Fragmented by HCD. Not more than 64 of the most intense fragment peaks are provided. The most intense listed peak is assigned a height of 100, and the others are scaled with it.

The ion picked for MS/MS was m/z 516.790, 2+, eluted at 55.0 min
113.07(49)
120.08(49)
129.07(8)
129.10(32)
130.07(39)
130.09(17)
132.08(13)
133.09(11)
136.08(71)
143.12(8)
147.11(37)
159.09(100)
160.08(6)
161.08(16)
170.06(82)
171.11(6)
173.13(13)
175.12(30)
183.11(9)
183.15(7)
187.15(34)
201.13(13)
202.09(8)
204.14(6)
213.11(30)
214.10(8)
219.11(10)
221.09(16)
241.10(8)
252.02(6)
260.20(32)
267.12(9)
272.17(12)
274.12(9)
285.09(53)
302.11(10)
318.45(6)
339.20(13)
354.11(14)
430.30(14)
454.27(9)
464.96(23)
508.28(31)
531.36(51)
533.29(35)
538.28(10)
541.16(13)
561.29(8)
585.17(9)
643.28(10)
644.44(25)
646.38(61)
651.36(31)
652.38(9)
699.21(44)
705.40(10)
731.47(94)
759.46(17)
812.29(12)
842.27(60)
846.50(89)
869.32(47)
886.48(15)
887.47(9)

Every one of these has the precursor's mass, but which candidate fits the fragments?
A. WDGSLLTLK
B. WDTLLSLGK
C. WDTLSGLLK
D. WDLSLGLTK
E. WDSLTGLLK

E, i.e. WDSLTGLLK. Looking at matched b and y ions, we get 6 for A, 6 for B, 7 for C, 6 for D and 9 for E.

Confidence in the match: fairly confident, 90%
Matched peaks:
  129.10 y1-H2O+
  130.09 y1-NH3+
  147.11 y1+
  159.09 W immonium
  260.20 y2+
  274.12 a2+
  302.11 b2+
  430.30 y4+
  508.28 parent-NH3++
  531.36 y5+
  644.44 y6+
  731.47 y7+
  846.50 y8+
  886.48 b8+